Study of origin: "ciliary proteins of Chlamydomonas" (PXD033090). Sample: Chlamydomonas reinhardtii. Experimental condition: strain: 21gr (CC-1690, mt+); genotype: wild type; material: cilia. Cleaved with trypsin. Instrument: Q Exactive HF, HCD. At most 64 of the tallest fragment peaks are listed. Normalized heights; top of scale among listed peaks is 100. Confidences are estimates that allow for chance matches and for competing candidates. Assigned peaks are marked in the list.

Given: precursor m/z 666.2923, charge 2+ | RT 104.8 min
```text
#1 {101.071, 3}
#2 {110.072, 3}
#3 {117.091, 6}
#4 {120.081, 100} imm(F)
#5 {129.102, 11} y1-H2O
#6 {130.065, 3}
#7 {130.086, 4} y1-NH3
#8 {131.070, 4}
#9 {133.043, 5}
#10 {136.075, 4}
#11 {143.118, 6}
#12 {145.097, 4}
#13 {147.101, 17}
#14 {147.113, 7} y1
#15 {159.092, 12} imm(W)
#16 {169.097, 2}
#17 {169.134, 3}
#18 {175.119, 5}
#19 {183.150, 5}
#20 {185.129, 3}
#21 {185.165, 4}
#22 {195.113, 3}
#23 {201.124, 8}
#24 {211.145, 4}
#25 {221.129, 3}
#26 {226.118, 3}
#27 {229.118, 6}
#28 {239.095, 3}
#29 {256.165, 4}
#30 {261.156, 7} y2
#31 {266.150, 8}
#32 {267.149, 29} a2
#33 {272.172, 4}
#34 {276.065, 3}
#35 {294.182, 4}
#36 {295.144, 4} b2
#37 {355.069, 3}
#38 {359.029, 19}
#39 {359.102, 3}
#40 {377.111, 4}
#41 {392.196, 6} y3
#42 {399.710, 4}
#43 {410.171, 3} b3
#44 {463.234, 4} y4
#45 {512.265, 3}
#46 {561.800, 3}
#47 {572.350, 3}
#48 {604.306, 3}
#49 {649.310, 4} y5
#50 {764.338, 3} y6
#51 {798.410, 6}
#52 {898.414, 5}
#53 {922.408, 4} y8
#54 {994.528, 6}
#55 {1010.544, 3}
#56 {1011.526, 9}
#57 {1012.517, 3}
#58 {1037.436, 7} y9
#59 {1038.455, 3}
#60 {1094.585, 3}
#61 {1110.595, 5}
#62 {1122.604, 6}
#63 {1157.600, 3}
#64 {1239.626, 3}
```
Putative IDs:
1. FFDSADWAMNK - near certain, 99%
PTMs: none
Elemental formula: C61H82N14O18S
Precursor error: +3.6 ppm
Stretches of unproven order: S4-A5